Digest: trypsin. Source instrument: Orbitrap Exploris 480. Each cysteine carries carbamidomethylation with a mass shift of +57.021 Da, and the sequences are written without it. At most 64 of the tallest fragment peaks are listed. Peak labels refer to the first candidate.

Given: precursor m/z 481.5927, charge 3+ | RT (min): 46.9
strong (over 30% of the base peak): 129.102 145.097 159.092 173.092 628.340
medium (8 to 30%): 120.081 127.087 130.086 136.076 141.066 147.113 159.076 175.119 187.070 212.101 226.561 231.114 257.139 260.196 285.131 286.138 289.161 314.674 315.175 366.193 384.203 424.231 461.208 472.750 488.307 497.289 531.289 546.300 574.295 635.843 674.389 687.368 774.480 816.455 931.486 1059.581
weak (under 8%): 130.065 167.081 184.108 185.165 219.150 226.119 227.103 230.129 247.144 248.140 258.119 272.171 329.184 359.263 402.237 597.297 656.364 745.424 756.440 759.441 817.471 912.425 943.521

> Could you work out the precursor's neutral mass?
By the relation M = (m/z − 1.00728) × 3, M is 1441.756 Da.

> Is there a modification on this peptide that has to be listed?
No modifications to list.

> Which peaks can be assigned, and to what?
y1-H2O 129.102, y1-NH3 130.086, a2 145.097, y1 147.113, Imm-W 159.092, b2 173.092, y2 260.196, y5-NH3(2+) 329.184, y3 359.263, y11(3+) 424.231, y4 488.307, int. PNKDAA 597.297, y11(2+) 635.843, y5 674.389, y6 745.424, y7 816.455, y8 931.486, y9 1059.581

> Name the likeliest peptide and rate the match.
ATPNKDAAWEVLK (almost certain, 99%)
Apparently also in the isolation window: HFVLWKPEQVR/3 at m/z 480.27, with y1 175.119, b3 384.203, b4 497.289, y4 531.289, y5 628.340, y6 756.440